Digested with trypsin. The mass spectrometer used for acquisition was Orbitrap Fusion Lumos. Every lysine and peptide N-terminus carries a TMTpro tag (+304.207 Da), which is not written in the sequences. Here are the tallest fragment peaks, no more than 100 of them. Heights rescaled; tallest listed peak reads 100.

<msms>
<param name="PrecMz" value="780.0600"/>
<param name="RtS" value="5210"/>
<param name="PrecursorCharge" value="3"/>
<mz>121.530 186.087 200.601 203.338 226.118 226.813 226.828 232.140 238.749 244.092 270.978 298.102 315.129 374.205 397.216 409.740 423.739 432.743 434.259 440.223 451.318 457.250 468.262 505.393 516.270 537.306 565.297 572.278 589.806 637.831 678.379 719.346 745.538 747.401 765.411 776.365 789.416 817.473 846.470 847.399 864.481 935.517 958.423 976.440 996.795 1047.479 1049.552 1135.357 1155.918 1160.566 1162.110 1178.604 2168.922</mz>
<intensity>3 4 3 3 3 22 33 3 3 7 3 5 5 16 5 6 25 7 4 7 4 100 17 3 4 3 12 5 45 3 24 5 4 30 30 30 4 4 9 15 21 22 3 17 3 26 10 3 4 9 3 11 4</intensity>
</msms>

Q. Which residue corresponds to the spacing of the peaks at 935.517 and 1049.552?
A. Taking the difference yields 114.035, in agreement with asparagine (N), residue mass 114.043.

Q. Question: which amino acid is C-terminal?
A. R, arginine.

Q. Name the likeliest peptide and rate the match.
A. EMISVANEIAEAGFDPQGR
Confidence in the match: confident, 99%

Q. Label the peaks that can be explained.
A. {"y2": 232.140, "y4": 457.250, "y5": 572.278, "y6": 719.346, "y7": 776.365, "y8": 847.399, "y9": 976.440, "y10": 1047.479, "y11": 1160.566, "b1": 434.259, "b2": 565.297, "b3": 678.379, "b4": 765.411, "b5": 864.481, "b6": 935.517, "b7": 1049.552, "b8": 1178.604, "y4-NH3": 440.223, "y9-H2O": 958.423, "b4-H2O": 747.401, "b5-H2O": 846.470, "a2": 537.306, "internal-AN": 186.087, "internal-PQ": 226.118, "internal-NE": 244.092, "internal-ANE": 315.129}

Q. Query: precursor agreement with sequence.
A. By calculation the m/z is 780.0605, which means an error of -0.6 ppm.

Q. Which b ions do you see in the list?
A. b1, b2, b3, b4, b5, b6, b7 and b8.